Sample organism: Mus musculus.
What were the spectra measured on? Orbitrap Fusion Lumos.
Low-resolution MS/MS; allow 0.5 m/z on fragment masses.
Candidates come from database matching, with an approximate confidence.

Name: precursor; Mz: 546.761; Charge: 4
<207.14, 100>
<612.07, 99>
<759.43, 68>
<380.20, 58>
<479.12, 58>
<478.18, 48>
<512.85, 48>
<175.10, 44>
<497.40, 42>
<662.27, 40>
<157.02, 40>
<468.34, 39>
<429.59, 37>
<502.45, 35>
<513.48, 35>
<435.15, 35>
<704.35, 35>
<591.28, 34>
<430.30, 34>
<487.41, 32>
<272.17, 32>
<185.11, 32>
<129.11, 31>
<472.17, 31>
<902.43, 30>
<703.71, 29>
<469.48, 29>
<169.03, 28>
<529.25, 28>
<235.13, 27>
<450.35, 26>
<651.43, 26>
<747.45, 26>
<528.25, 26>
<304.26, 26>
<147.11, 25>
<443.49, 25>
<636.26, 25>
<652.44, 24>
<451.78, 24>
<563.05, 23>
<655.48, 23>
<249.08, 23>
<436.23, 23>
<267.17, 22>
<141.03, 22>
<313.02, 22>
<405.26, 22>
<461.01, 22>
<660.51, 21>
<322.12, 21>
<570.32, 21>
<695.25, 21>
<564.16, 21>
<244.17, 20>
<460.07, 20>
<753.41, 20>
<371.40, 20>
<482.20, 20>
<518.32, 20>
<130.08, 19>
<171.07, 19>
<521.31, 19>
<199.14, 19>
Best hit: SFSSSPSPSPTPS(ph)PHRPPVR
Probability: 0.90
Lower-ranked matches: SFSSSPSPSPT(ph)PSPHRPPVR 0.05
The site of the modification is ambiguous.
Elemental formula: C92H143N28O32P; Monoisotopic mass: 2183.0161 Da; Bond coverage: 7 of 19; Source protein: Zinc finger CCCH domain-containing protein 18 (Zc3h18, Q0P678); Residues: 597-616; Measured neutral mass: 2183.015 Da; Stretches of unproven order: S1-F2, S4-S7, S9-R16, P18-V19
Annotation (best match): a(2) 207.14, y(11)-H3PO4++ or y(10)++ 612.07, b(5)-H2O 478.18, y(1) 175.10, b(7)-H2O 662.27, y(1)-H2O 157.02, y(4) 468.34, y(13)+++ 502.45, y(12)++ 704.35, b(10)-H2O++ 472.17, b(2) 235.13, y(4)-H2O 450.35, y(14)-H3PO4++ 747.45, b(3) 322.12, y(3) 371.40